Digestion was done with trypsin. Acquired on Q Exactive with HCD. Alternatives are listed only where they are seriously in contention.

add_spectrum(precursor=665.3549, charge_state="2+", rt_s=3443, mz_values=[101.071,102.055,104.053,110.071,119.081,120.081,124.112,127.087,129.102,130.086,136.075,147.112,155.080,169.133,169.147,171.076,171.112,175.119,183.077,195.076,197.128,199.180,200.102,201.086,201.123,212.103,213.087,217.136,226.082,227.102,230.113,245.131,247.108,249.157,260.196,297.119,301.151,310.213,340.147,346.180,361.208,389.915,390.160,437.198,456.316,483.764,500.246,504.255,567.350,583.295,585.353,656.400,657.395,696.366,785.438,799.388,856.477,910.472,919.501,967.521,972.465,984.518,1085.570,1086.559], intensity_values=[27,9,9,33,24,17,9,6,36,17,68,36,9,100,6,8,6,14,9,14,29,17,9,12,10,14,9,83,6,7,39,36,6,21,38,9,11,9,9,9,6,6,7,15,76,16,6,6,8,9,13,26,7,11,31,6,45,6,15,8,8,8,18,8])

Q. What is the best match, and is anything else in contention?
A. LMTQAEAEPVIK - 99%

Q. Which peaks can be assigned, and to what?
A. 217.136 [a2], 456.316 [y4], 856.477 [y8], 260.196 [y2], 245.131 [b2], 147.112 [y1], 129.102 [y1-H2O], 785.438 [y7], 101.071 [immonium Q], 656.400 [y6], 1085.570 [y10], 130.086 [y1-NH3], 483.764 [y9-H2O++], 585.353 [y5], 301.151 [TQA internal], 310.213 [PVI internal], 102.055 [immonium E], 104.053 [immonium M], 346.180 [b3], 967.521 [y9-NH3], 567.350 [y5-H2O], 984.518 [y9]

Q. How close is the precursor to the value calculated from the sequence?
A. The calculated m/z comes out at 665.3578, for an error of -4.3 ppm.

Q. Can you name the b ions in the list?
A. b2 and b3.